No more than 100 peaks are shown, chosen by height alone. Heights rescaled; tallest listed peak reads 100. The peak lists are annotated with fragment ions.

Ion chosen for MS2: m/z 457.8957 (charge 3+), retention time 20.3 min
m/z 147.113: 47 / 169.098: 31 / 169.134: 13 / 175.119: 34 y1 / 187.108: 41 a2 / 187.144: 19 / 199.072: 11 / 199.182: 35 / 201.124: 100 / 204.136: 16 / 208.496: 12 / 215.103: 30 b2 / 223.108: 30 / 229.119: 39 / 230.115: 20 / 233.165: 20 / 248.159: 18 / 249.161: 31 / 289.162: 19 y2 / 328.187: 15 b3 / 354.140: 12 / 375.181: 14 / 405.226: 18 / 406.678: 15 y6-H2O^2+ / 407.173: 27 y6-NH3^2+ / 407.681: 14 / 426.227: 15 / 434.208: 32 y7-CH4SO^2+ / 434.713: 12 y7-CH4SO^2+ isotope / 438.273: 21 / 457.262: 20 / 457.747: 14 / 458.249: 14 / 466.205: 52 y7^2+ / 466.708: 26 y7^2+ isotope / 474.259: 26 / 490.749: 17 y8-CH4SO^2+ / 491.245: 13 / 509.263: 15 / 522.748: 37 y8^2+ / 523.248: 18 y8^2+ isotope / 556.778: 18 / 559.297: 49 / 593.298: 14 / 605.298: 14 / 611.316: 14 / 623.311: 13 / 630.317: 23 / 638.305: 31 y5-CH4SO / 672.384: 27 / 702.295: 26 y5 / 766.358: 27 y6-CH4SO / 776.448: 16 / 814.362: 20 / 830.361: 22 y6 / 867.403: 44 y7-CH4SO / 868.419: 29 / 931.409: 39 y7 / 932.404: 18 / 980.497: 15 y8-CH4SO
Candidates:
1) VDILTQEM(ox)HNR (prob. 99%)
Formula: C56H94N18O20S; Monoisotopic mass: 1370.6612 Da; Error: +2.9 ppm; Explained intensity: 39%; Backbone bonds with an ion: 7 of 10; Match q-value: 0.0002; Precursor neutral mass: 1370.665 Da

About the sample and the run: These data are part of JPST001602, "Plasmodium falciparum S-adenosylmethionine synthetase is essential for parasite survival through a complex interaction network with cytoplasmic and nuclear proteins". The sample: organism: Plasmodium falciparum; strain: NF54; extract: streptavidin pull-down of biotinylated proteins; method: nanoLC-MS/MS Orbitrap Exploris 480 DDA positive mode. The digesting enzyme was trypsin. Fragmentation mode: HCD.